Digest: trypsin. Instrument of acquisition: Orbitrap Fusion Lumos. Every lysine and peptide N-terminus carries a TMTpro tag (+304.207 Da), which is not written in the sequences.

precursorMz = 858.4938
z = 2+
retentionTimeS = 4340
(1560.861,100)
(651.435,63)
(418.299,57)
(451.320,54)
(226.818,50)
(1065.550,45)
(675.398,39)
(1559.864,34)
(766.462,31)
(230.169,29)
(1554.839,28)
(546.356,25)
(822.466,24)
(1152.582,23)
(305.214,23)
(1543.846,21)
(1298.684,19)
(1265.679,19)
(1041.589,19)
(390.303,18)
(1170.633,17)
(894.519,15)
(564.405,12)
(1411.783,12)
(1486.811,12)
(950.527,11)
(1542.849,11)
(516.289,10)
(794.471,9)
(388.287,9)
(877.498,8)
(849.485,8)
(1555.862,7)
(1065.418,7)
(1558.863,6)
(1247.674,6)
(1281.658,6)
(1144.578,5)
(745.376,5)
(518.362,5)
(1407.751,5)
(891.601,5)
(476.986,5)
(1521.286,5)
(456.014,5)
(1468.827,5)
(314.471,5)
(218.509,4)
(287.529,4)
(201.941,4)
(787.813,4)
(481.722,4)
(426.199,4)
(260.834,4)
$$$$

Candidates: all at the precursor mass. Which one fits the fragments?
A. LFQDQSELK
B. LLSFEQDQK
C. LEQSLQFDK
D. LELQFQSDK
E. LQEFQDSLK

E

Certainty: firm
Fragment ions: 651.435 is y3+, 418.299 is b1+, 451.320 is y1+, 1065.550 is b6+, 675.398 is b3+, 766.462 is y4+, 546.356 is b2+, 822.466 is b4+, 1152.582 is b7+, 305.214 is cleaved tag, 1298.684 is y8+, 1265.679 is b8+, 1041.589 is y6+, 390.303 is a1+, 1170.633 is y7+, 894.519 is y5+, 564.405 is y2+, 950.527 is b5+, 794.471 is a4+, 877.498 is y5-NH3+, 849.485 is p-H2O++, 1281.658 is y8-NH3+, 518.362 is a2+